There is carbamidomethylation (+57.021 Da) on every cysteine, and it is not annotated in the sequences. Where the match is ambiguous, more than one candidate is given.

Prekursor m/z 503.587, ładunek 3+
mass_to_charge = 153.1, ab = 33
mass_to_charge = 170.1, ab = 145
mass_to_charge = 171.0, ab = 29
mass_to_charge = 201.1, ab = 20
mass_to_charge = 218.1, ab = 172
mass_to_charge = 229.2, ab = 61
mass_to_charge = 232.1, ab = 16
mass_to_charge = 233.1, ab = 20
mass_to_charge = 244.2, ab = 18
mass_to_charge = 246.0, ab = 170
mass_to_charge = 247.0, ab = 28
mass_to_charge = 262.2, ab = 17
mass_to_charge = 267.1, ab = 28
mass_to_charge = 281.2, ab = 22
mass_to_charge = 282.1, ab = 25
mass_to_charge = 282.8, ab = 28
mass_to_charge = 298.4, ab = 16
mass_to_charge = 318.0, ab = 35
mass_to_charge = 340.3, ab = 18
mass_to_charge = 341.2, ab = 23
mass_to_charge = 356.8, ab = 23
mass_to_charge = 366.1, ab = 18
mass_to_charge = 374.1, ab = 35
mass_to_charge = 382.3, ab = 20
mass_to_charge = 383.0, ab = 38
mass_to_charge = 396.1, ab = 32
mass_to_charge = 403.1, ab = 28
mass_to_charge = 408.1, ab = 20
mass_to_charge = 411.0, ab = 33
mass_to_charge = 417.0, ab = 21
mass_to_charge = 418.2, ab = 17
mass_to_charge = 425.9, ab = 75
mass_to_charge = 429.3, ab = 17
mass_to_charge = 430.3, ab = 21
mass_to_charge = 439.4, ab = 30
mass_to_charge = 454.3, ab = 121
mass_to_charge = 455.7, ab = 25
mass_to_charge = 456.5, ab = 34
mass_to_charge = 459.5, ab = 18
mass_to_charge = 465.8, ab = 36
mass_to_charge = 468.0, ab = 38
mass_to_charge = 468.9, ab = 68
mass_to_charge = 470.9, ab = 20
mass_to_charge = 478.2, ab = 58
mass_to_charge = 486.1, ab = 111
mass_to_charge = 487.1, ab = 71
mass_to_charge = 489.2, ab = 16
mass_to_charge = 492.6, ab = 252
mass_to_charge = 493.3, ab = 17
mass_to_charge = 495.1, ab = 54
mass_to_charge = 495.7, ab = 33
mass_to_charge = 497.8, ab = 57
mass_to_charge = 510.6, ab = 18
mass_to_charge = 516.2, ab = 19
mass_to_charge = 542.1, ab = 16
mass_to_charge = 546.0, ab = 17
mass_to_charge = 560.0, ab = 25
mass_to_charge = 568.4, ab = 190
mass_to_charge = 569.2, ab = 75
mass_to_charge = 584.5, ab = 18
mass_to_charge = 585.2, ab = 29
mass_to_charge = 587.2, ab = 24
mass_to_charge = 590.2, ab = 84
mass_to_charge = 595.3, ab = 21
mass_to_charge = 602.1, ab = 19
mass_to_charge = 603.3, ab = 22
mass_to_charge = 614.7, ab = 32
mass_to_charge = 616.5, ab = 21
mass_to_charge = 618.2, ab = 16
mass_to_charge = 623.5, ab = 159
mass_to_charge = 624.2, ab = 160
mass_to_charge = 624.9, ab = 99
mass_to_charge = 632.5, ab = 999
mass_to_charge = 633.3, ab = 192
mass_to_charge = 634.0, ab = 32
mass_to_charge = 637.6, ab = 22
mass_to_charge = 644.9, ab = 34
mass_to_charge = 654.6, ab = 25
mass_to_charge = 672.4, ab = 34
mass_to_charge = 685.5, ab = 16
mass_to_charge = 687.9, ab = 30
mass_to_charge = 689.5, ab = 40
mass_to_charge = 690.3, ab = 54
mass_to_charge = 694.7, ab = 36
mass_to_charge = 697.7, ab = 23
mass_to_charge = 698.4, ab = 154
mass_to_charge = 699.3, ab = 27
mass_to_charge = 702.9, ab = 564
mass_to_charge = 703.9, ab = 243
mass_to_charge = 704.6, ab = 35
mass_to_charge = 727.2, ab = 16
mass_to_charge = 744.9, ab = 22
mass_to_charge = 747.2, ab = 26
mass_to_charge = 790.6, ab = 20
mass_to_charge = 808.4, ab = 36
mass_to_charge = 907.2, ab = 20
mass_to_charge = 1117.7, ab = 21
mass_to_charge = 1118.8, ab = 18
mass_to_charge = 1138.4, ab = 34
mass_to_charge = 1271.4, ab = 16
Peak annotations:
y(1) +K[Label:13C(6)]	153.1
y(2) +N	267.1
y(6)	808.4
y(7)(2+) +V	454.3
y(9)(2+) +DL	568.4
y(10)(2+) +Q	632.5
b(2) +NM	246.0
b(3) +Q	374.1
y(10)-H2O(2+)	623.5
a(2)	218.1
Likeliest peptide: NMQDLVEDYK[Label:13C(6)]NK[Label:13C(6)]
P(correct): 0.99
Other possibilities: -
Modified residues: a heavy SILAC label on K10 and a heavy SILAC label on K12
Chemical formula: C51[13C]12H101N17O23S
Calculated monoisotopic mass: 1507.7380 Da
Intensity explained: 31%
Bonds covered: 6 of 11
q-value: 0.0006
Taxon: Mus musculus
Order taken from the database: N1-M2, D4-L5, E7-K10

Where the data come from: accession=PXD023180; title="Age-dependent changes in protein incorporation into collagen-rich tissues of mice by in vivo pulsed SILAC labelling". The sample derives from Mus musculus. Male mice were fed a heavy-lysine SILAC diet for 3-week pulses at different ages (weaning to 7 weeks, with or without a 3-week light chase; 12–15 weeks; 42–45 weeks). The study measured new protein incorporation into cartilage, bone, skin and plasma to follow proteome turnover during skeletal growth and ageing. Sample conditions: treatment: pulsed SILAC heavy lysine diet. Proteins were cut into peptides with trypsin. Frag. method: CID. Expect fragment mass errors of up to 0.5 m/z.